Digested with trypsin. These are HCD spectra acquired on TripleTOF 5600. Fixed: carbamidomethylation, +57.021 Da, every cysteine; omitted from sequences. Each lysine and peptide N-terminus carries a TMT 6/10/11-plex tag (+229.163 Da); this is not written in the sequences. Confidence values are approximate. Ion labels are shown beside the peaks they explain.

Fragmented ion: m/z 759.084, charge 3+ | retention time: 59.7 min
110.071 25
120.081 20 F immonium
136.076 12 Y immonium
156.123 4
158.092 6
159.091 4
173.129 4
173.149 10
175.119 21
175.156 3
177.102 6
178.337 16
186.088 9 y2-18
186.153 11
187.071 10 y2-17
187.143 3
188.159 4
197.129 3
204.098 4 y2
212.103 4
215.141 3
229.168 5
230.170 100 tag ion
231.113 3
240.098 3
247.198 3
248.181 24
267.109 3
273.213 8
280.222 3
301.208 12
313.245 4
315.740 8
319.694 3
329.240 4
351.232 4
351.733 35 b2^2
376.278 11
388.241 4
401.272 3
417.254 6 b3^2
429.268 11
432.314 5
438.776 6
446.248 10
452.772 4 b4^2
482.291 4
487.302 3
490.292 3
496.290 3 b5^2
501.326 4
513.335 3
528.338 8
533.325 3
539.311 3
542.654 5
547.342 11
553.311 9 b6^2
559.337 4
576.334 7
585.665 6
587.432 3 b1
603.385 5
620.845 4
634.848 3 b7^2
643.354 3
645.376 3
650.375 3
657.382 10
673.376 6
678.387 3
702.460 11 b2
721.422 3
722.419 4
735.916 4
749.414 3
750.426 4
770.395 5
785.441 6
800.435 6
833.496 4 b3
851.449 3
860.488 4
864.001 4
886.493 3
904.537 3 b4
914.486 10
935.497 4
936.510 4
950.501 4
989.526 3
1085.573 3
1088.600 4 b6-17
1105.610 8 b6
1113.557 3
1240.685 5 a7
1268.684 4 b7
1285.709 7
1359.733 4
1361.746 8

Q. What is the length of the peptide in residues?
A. Peptide length = 14 residues.

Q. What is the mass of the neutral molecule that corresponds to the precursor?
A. The calculation (m/z − 1.00728) × 3 returns 2274.230 Da.

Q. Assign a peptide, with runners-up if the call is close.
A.
- KDMASNYKELGFQG - confident

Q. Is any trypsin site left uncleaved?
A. 2 (after K1 and K8).

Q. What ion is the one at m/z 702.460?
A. The ion b2 accounts for m/z 702.460: the first 2 residues (KD), charge 1+.

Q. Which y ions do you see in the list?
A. y2.